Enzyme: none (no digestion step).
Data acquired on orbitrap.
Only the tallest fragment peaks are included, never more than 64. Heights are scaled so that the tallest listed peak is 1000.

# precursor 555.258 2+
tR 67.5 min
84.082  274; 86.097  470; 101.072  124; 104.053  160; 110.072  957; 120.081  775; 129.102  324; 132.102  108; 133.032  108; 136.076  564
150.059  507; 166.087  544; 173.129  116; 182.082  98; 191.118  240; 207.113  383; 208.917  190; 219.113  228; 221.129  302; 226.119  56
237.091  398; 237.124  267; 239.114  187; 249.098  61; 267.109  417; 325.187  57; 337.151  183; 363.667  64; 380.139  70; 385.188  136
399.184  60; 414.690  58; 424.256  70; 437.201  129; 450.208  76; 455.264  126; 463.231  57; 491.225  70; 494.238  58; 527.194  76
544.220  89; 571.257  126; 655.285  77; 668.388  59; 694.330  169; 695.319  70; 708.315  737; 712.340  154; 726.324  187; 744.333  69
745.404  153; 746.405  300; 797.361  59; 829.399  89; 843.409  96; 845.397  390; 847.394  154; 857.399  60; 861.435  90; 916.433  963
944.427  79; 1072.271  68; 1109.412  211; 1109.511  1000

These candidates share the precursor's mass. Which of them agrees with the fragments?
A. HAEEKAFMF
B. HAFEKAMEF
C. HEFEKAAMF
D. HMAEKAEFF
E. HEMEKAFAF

Choice E, HEMEKAFAF. Matched b and y ion counts: 2 for A, 2 for B, 4 for C, 4 for D and 10 for E.

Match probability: 99%
Interpreted peaks: imm(K-NH3) 84.082; imm(M) 104.053; imm(H) 110.072; imm(F) 120.081; y1 166.087; y2-H2O 219.113; y2 237.124; a2 239.114; b2-H2O 249.098; b2 267.109; b6++ 363.667; b3-H2O 380.139; b7++ 437.201; b4 527.194; b5 655.285; b6-H2O 708.315; b6 726.324; y7 843.409; a8 916.433; b8 944.427; prec 1109.511